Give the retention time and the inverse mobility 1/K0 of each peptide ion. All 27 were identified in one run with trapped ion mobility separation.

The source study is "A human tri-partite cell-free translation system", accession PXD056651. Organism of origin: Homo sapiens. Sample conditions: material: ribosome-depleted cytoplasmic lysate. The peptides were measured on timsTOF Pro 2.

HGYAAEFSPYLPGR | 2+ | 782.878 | 62.8 min | 1.040
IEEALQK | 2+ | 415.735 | 26.9 min | 0.755
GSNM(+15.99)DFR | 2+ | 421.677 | 11.4 min | 0.742
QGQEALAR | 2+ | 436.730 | 12.2 min | 0.772
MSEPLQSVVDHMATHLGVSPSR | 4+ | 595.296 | 84.9 min | 0.925
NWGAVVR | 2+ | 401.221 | 37.2 min | 0.754
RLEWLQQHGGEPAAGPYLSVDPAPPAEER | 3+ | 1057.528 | 74.9 min | 1.046
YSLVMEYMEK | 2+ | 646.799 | 72.6 min | 0.960
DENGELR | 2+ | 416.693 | 11.7 min | 0.766
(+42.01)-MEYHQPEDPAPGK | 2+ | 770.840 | 40.5 min | 1.003
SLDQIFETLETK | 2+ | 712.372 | 96.0 min | 0.978
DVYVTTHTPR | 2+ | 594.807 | 26.1 min | 0.934
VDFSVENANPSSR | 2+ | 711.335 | 46.4 min | 0.956
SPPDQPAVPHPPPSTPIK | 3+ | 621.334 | 48.8 min | 0.906
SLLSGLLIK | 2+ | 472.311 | 88.8 min | 0.830
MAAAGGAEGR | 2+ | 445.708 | 11.9 min | 0.772
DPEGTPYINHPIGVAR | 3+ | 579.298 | 53.0 min | 0.891
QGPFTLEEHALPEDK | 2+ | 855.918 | 59.3 min | 1.083
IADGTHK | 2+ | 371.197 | 2.6 min | 0.714
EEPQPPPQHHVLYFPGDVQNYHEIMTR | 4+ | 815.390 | 67.7 min | 1.047
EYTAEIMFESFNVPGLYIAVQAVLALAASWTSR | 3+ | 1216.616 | 108.6 min | 1.219
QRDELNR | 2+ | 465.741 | 8.9 min | 0.789
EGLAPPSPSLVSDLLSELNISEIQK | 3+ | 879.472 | 105.6 min | 1.042
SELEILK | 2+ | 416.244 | 54.3 min | 0.807
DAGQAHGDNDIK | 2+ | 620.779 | 9.2 min | 0.901
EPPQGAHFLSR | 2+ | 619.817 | 32.5 min | 0.939
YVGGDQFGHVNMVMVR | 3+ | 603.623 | 66.6 min | 0.885